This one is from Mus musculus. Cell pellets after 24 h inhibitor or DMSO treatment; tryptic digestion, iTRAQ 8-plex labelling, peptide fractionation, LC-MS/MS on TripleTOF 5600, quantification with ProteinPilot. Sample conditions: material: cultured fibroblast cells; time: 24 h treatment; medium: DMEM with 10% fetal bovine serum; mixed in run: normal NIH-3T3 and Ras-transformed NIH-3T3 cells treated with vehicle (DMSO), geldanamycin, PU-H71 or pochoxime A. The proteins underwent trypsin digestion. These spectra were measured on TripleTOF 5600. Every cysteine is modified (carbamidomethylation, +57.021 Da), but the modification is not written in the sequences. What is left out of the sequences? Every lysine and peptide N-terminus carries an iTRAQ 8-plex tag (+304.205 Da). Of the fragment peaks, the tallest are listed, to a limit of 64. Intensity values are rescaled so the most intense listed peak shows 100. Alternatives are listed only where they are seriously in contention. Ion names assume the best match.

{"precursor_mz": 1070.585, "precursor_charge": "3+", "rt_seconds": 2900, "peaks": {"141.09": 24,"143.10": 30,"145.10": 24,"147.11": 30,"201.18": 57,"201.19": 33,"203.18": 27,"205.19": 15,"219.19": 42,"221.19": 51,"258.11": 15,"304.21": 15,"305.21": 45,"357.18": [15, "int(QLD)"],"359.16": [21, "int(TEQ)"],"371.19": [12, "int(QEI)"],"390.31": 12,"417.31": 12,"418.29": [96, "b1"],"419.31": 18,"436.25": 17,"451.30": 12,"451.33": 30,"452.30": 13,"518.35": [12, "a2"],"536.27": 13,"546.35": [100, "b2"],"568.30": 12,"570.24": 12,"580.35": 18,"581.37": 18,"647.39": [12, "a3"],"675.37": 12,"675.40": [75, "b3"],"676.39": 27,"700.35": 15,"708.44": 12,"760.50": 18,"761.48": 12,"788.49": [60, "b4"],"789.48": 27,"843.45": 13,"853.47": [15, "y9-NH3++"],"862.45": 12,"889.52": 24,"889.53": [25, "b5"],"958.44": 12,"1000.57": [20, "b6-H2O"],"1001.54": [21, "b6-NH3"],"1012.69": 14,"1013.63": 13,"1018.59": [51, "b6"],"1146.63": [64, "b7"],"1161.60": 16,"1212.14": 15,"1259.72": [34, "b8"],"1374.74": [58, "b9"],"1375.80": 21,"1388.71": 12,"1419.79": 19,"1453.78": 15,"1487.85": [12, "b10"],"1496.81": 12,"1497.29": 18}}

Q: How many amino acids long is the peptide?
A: It contains 19 residues.

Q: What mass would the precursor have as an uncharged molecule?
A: It comes to 3208.733 Da, via (m/z − 1.00728) × 3.

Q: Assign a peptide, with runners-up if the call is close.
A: IQEITEQLDITTSEYEKEK (0.99)